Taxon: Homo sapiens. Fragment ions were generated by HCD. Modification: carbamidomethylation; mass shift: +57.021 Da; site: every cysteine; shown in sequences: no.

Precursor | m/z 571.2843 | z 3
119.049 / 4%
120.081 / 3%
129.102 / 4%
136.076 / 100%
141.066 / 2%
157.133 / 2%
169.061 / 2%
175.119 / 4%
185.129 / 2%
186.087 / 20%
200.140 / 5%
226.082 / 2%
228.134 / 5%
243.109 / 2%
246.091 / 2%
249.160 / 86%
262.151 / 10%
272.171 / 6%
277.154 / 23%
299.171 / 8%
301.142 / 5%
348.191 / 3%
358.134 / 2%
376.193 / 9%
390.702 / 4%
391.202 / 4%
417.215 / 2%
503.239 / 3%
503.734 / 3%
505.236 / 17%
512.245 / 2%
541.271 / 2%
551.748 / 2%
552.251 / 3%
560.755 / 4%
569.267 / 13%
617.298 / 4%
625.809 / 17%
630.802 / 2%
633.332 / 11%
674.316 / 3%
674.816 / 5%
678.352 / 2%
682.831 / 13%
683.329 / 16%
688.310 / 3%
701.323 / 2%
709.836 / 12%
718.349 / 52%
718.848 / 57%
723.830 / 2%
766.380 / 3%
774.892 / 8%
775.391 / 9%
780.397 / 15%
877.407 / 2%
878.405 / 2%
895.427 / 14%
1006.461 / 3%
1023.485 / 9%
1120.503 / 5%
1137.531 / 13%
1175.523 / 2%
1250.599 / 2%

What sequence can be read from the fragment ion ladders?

The neutral mass is 1710.831 Da for the 3+ precursor at m/z 571.2843.

y series, C-terminal residue first, counted from water plus a proton (19.018):
y1 175.119: +156.101 = R
y2 262.151: +87.032 = S
y3 376.193: +114.042 = N
y4 505.236: +129.043 = E
y5 633.332: +128.096 = K
y6 780.397: +147.065 = F
y7 895.427: +115.030 = D
y8 1023.485: +128.058 = Q
y9 1137.531: +114.046 = N
Going from the last y ion to the whole peptide (MH+): 574.31 = a gap (residues unknown)

b ions read from the N-terminal end; the starting point is a proton (1.007):
b2 277.154: +276.147 = a gap that could be L/I + Y
b3 348.191: +71.037 = A

Given the precursor mass, the b ion at 348.191 and the y ion at 1137.531 break bonds that are 227.12 apart: a gap that could be A + R, or L/I + N, or Q + V

What the steps support is [276.147]A[227.12]NQDFKENSR; they leave the rest open.

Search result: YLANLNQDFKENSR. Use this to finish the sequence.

The gap of 276.147 is YL, calculated 276.147.
The gap of 227.12 is NL, calculated 227.127.
Peptide mass: 1710.833 Da (calculated).

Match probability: 0.99
Ion assignments: 175.119 -> y1 | 262.151 -> y2 | 376.193 -> y3 | 505.236 -> y4 | 633.332 -> y5 | 780.397 -> y6 | 390.702 -> y6^2 | 895.427 -> y7 | 1023.485 -> y8 | 512.245 -> y8^2 | 1137.531 -> y9 | 569.267 -> y9^2 | 625.809 -> y10^2 | 682.831 -> y11^2 | 718.349 -> y12^2 | 774.892 -> y13^2 | 277.154 -> b2 | 348.191 -> b3 | 877.407 -> y7-18 | 878.405 -> y7-17 | 1006.461 -> y8-17 | 503.239 -> y8-18^2 | 503.734 -> y8-17^2 | 1120.503 -> y9-17 | 560.755 -> y9-17^2 | 617.298 -> y10-17^2 | 674.316 -> y11-17^2 | 709.836 -> y12-17^2 | 766.380 -> y13-17^2 | 249.160 -> a2 | 157.133 -> internal LA-28 | 185.129 -> internal LA | 186.087 -> internal AN | 200.140 -> internal NL-28 | 228.134 -> internal NL | 243.109 -> internal NQ | 299.171 -> internal LAN | 358.134 -> internal NQD | 120.081 -> immonium F | 136.076 -> immonium Y | 391.202 -> y6^2 iso1 | 674.816 -> y11-17^2 iso1 | 683.329 -> y11^2 iso1 | 718.848 -> y12^2 iso1 | 775.391 -> y13^2 iso1